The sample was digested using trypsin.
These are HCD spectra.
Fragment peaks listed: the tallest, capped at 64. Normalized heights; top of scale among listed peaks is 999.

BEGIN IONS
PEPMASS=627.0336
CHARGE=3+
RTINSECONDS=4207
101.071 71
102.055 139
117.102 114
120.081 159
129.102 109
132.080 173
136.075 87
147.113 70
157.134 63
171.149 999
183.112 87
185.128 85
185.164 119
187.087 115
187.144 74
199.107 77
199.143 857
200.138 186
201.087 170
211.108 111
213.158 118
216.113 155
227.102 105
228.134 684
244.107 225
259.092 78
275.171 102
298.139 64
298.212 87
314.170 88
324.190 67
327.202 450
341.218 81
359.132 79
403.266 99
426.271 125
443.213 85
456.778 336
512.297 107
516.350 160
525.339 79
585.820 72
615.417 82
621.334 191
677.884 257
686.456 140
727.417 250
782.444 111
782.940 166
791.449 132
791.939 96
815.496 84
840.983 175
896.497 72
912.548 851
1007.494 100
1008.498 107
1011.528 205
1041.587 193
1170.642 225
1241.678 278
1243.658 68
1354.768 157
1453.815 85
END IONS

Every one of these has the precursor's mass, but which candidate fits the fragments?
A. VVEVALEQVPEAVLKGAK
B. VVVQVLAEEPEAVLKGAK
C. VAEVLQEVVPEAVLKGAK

Which one? B, VVVQVLAEEPEAVLKGAK. b and y ions matched in the spectrum: 11 for A, 24 for B and 9 for C.

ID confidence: 99%
Annotated peaks:
147.113 → y1
275.171 → y3
403.266 → y4
516.350 → y5
615.417 → y6
686.456 → y7
815.496 → y8
912.548 → y9
456.778 → y9++
1041.587 → y10
1170.642 → y11
585.820 → y11++
1241.678 → y12
621.334 → y12++
1354.768 → y13
677.884 → y13++
1453.815 → y14
727.417 → y14++
791.449 → y15++
840.983 → y16++
199.143 → b2
298.212 → b3
426.271 → b4
525.339 → b5
129.102 → y1-H2O
200.138 → y2-H2O
512.297 → y10-H2O++
782.444 → y15-H2O++
782.940 → y15-NH3++
171.149 → a2
157.134 → internal LA-CO
185.128 → internal LA
185.164 → internal VL-CO
199.107 → internal EP-CO
201.087 → internal AE
213.158 → internal VL
227.102 → internal EP
228.134 → internal VQ
259.092 → internal EE
298.139 → internal PEA
314.170 → internal LAE
327.202 → internal VVQ
341.218 → internal QVL
443.213 → internal LAEE
101.071 → imm. Q
102.055 → imm. E